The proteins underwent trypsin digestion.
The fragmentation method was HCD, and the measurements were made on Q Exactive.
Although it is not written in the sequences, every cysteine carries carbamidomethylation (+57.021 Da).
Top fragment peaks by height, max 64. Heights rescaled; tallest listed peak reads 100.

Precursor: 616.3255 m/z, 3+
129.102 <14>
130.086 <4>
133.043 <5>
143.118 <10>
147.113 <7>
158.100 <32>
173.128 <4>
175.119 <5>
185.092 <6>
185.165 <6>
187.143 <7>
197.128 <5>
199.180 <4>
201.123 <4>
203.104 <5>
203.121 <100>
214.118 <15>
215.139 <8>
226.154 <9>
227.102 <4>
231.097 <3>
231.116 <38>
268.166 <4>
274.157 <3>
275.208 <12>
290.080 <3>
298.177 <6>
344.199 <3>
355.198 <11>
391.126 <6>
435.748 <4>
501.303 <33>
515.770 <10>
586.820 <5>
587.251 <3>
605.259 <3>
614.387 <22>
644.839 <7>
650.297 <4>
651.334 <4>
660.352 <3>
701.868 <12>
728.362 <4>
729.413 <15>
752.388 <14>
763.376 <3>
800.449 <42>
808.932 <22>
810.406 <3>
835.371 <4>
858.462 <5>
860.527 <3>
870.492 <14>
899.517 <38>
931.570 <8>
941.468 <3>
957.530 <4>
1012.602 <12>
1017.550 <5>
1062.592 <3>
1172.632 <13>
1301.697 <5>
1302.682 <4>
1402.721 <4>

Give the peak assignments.
147.11 -> y1 +K | 275.21 -> y2 +K | 501.30 -> y4 +PE | 614.39 -> y5 +L | 729.41 -> y6 +D | 800.45 -> y7 +A | 899.52 -> y8 +V | 1012.60 -> y9 +I | 1172.63 -> y10 +C | 586.82 -> y10++ | 1402.72 -> y12 +TE | 701.87 -> y12++ | 752.39 -> y13++ +T | 808.93 -> y14++ +L | 858.46 -> y15++ +V | 231.12 -> b2 +MV | 344.20 -> b3 +L | 835.37 -> b7 | 129.10 -> y1-H2O | 130.09 -> y1-NH3 | 203.12 -> a2 | 185.09 -> internal-TT-H2O | 187.14 -> internal-LT-CO | 197.13 -> internal-LT-H2O | 203.10 -> internal-TT | 215.14 -> internal-LT | 227.10 -> internal-PE | 231.10 -> internal-TE | 290.08 -> internal-EC | 355.20 -> internal-PEK | 391.13 -> internal-TEC | 133.04 -> immonium C(cam)

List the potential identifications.
MVLTTECIVADLPEKK
Certainty: 99%